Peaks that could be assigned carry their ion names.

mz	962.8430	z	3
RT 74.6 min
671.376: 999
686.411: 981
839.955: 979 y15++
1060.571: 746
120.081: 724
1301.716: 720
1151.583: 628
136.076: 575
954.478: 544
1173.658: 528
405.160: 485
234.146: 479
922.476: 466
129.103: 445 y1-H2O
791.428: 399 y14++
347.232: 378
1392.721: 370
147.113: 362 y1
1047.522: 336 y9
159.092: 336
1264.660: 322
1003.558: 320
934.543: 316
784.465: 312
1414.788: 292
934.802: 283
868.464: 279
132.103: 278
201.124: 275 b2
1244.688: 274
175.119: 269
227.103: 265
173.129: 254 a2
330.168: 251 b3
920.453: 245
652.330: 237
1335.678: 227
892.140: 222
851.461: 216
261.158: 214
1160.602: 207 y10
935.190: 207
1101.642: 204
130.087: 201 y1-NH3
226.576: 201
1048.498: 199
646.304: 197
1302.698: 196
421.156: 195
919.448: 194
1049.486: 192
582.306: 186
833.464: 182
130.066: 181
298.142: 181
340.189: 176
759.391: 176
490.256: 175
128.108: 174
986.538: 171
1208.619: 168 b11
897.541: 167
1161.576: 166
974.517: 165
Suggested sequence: SLEVQPQSEPLPPPVQLGEITEEELK
Posterior probability: 90%
Modifications: none

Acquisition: The biological material was derived from Arabidopsis thaliana. Enzymatic digestion was performed using trypsin. Fragmentation was carried out by HCD, with Orbitrap Exploris 240 as the instrument.